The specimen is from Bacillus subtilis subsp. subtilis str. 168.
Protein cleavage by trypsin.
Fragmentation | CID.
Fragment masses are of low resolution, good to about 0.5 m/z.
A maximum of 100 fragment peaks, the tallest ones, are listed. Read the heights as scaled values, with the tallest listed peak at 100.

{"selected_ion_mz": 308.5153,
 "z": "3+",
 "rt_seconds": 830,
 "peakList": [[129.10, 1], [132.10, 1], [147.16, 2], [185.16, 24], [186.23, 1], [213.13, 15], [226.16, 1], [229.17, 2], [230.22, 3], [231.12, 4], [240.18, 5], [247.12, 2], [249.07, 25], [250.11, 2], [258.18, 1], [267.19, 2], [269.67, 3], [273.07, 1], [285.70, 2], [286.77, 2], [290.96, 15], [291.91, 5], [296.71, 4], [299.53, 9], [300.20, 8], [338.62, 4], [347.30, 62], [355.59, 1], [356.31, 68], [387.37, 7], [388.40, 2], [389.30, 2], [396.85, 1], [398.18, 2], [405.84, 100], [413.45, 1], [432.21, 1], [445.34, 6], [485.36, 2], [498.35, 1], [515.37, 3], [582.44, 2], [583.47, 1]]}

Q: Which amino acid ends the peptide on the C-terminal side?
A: Lysine (K).

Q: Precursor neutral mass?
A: The calculation (m/z − 1.00728) × 3 returns 922.524 Da.

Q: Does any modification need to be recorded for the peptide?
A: No, there is none to report.

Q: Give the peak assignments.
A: a2 (185.16), b2 (213.13), b4^2 (240.18), y6-H2O^2 (347.30), y6^2 (356.31), y7^2 (405.84), y4 (445.34)

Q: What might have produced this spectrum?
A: LVEHGLQK [0.99]

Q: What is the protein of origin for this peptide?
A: Surfactin synthase subunit 2 (srfAB, Q04747), residues 507 to 514.

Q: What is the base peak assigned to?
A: What appears at m/z 405.84 is y7^2, namely the last 7 residues (VEHGLQK), charge 2+.

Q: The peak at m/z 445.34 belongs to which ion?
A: m/z 445.34 is y4: the last 4 residues (GLQK), charge 1+.